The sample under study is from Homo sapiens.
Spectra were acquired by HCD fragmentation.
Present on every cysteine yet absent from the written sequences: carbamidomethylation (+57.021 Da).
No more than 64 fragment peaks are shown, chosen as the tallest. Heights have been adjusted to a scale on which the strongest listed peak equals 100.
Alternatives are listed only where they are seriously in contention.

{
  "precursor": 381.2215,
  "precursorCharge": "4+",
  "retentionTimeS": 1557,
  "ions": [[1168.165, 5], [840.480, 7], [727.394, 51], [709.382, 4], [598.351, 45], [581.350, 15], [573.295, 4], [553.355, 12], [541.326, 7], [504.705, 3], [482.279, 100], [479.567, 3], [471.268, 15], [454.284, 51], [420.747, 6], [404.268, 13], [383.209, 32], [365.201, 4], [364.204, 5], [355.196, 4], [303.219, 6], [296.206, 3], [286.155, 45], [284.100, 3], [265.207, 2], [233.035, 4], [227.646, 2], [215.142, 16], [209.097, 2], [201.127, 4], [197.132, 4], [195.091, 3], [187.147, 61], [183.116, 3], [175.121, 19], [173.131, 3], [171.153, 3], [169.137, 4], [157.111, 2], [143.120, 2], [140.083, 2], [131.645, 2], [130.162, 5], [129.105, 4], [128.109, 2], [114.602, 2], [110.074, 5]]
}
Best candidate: REPVVTLEGHTKR [99%]
Modified residues: none
Monoisotopic mass: 1520.8423 Da
Source protein: Coronin-1A (CORO1A, P31146)
Species: Homo sapiens
Peak identities: {"110.074": "imm H", "157.111": "y1-H2O", "169.137": "int PV-CO", "173.131": "int VT-CO", "175.121": "y1", "183.116": "int VT-H2O", "187.147": "int TL-CO", "195.091": "int GH", "197.132": "int PV", "201.127": "int VT", "215.142": "int TL", "286.155": "b2", "303.219": "y2", "355.196": "y6-H2O^2+", "364.204": "y6^2+", "365.201": "b3-H2O", "383.209": "b3", "404.268": "y3", "420.747": "y7^2+", "454.284": "a4", "471.268": "y8^2+", "482.279": "b4", "541.326": "y4", "553.355": "a5", "581.350": "b5", "598.351": "y5", "709.382": "y6-H2O", "727.394": "y6", "840.480": "y7"}